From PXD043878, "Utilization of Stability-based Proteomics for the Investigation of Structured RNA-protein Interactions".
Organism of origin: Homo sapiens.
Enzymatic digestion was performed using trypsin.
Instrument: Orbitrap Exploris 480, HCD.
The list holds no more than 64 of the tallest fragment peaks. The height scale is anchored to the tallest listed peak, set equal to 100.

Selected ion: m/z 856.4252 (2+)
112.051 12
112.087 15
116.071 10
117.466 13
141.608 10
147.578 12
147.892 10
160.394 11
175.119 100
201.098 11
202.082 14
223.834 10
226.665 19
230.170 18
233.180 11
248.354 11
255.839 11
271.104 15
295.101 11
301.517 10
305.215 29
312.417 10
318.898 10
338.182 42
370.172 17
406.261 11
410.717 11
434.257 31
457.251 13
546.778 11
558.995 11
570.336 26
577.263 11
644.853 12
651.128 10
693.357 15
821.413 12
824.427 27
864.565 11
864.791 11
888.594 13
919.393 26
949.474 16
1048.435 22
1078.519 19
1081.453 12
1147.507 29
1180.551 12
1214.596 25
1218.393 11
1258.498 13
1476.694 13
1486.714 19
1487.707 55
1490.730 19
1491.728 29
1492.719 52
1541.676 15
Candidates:
1. [TMTpro]-EMQQQELAQM[Oxidation]R (confidence 99%)
Theoretical neutral mass: 1710.8354 Da
Protein: Transcription initiation factor TFIID subunit 4 (TAF4, O00268)
Protein positions: 990-1000
Protein's organism: Homo sapiens
Neutral mass: 1710.836 Da
Annotated peaks: 175.119 = y1 | 434.257 = b1 | 693.357 = b3 | 821.413 = b4 | 949.474 = b5 | 1078.519 = b6 | 457.251 = y4-CH4SO | 570.336 = y5-CH4SO | 1214.596 = y10-CH4SO | 406.261 = a1 | 824.427 = parent-CH4SO²⁺ | 112.087 = Imm-R-NH3 | 305.215 = whole tag